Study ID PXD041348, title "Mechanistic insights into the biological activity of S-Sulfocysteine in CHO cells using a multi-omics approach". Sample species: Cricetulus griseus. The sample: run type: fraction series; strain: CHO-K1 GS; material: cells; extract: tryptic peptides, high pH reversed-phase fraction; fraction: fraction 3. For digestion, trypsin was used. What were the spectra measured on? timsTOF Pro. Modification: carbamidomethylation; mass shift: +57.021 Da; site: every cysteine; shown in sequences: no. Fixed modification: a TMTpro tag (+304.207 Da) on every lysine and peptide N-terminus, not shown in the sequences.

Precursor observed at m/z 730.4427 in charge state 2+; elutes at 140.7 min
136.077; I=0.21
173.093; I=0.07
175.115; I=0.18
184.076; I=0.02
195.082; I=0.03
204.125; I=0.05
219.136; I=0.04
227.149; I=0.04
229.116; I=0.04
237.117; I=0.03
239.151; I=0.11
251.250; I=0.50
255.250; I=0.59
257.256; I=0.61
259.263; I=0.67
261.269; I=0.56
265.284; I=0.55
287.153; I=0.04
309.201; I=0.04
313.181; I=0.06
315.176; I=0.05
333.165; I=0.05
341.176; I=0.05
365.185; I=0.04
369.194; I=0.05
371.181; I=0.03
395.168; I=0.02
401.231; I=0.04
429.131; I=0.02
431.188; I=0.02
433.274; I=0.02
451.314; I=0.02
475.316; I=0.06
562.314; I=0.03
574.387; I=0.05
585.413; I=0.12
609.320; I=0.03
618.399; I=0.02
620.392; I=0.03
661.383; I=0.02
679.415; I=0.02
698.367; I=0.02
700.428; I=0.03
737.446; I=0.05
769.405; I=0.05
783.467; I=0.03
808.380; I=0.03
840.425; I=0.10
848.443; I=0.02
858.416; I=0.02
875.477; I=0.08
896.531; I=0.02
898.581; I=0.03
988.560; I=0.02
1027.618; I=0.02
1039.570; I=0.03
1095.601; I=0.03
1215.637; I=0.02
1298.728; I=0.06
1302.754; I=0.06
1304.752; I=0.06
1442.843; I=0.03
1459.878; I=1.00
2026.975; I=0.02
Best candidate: QEVVDLLLAR
Match probability: 0.90
Molecular formula: C59[13C]7H115N15[15N]2O19
Peak identities: 433.274 b(1) | 562.314 b(2) | 585.413 y(5) | 661.383 b(3) | 700.428 y(6) | 875.477 b(5) | 898.581 y(8) | 988.560 b(6) | 1027.618 y(9) | 1459.878 prec